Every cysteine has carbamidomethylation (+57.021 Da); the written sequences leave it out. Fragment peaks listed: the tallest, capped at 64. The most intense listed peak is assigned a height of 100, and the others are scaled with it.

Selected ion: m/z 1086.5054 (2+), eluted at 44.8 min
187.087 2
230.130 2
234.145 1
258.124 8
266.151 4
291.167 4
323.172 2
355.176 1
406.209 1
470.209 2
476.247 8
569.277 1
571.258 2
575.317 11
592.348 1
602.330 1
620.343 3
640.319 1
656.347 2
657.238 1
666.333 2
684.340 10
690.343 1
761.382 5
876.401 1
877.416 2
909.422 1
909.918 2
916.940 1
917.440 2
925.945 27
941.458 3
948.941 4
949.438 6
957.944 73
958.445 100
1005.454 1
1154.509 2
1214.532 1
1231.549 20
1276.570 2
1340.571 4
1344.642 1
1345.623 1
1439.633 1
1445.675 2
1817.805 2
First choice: AWPPAGM[+15.9949]TIPEEDADVGQGSK (confident, 99%)
Formula: C93H142N24O34S; Calculated mass: 2170.9841 Da; Mass error: +5.6 ppm; Intensity explained: 88%; Bonds covered: 13 of 20; From protein: Aryl hydrocarbon receptor nuclear translocator 2 (ARNT2, Q9HBZ2); Protein positions: 288-308; Organism: Homo sapiens; Observed mass: 2170.996 Da
Fragment matches:
m/z 234.145: y2
m/z 291.167: y3
m/z 476.247: y5
m/z 575.317: y6
m/z 690.343: y7
m/z 761.382: y8
m/z 876.401: y9
m/z 1005.454: y10
m/z 1231.549: y12
m/z 1344.642: y13
m/z 1445.675: y14
m/z 909.422: y18^2+
m/z 957.944: y19^2+
m/z 258.124: b2
m/z 355.176: b3
m/z 941.458: b9
m/z 877.416: y18-64^2+
m/z 925.945: y19-64^2+
m/z 948.941: y19-18^2+
m/z 949.438: y19-17^2+
m/z 230.130: a2
m/z 266.151: internal-PPA
m/z 323.172: internal-PPAG
m/z 470.209: internal-PPAGM[+15.9949]
m/z 571.258: internal-PPAGM[+15.9949]T
m/z 657.238: internal-PEEDAD
m/z 909.918: y18^2+ M+1
m/z 958.445: y19^2+ M+1

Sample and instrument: Origin (species): Homo sapiens. The proteins were cleaved with trypsin. Fragmentation by HCD.